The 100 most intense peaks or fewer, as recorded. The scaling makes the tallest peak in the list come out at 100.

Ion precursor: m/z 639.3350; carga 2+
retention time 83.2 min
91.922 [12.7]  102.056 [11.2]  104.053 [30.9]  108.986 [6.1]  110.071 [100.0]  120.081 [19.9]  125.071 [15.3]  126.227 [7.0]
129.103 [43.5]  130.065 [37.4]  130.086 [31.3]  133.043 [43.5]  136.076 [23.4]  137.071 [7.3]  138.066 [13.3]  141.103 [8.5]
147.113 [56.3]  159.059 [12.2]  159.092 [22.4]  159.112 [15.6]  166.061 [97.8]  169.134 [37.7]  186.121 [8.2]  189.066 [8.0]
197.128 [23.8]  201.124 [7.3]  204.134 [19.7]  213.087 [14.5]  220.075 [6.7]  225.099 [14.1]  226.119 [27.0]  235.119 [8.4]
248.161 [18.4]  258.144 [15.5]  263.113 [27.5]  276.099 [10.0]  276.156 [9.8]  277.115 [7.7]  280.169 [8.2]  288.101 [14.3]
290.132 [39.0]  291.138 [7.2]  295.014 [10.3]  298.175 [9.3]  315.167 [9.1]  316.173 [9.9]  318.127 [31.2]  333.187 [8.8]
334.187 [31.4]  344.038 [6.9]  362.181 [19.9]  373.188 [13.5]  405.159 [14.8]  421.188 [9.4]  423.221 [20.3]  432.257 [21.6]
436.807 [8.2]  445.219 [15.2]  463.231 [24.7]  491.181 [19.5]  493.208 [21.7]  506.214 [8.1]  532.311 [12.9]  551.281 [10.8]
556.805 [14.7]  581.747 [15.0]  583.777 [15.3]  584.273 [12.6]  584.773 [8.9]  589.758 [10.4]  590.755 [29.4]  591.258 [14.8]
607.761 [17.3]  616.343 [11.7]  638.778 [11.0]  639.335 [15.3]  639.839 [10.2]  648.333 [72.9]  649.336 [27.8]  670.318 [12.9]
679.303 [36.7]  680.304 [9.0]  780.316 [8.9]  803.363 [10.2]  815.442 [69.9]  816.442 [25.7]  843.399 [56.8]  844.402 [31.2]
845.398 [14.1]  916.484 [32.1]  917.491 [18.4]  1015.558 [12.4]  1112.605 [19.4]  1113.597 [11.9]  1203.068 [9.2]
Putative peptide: (+27.99)-HPVTPWGVQTK (0.85)
Intensity explained: 39%; Bond coverage: 7 of 10; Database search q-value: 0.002; Residues whose order the peaks leave open: P5-W6, G7-Q9
Peak labels: [(110.071, "immonium H"), (129.103, "y1-H2O"), (130.086, "y1-NH3"), (138.066, "a1"), (147.113, "y1"), (159.092, "immonium W"), (166.061, "b1"), (235.119, "a2"), (248.161, "y2"), (258.144, "y5-NH3++"), (263.113, "b2"), (298.175, "internal PVT"), (334.187, "a3"), (362.181, "b3"), (445.219, "b4-H2O"), (463.231, "b4"), (532.311, "y5"), (556.805, "y10++"), (639.335, "precursor++"), (639.839, "precursor++ isotope"), (815.442, "y7"), (816.442, "y7 isotope"), (916.484, "y8"), (917.491, "y8 isotope"), (1015.558, "y9"), (1112.605, "y10")]

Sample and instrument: Peptides were produced with trypsin as the protease. Instrument and fragmentation method: Q Exactive, HCD.